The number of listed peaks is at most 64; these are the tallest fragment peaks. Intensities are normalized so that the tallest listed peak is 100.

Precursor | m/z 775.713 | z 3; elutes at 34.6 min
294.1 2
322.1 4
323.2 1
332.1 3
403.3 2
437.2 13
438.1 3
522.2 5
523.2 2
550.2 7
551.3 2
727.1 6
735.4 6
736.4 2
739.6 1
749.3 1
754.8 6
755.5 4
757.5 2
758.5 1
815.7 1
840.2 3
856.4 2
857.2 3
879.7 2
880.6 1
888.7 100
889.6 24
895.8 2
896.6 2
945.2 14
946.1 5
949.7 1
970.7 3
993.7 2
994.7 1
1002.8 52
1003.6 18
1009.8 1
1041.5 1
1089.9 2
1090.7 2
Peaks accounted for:
735.4  y7
754.8  y13(2+)
840.2  y15(2+) +GI
888.7  y16(2+) +P
945.2  y17(2+) +L
1002.8  y18(2+) +D
322.1  b2 +FC(+71.04)
437.2  b3 +D
294.1  a2
522.2  a4
438.1  b3+i
736.4  y7+i
Best match: FC(+71.04)DLPGIM(+15.99)QHFTIPASAFDK - moderate, 70%; alternatively another sequence or form - very weak, 30%

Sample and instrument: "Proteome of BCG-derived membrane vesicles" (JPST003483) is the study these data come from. This sample is of Mycobacterium tuberculosis variant bovis BCG origin. Experimental condition: strain: BCG; material: membrane vesicles; extract: SDS-PAGE in-gel tryptic digest. Protein digestion was performed with trypsin. Instrument used: LTQ Orbitrap Velos Pro. Expect fragment mass errors of up to 0.5 m/z.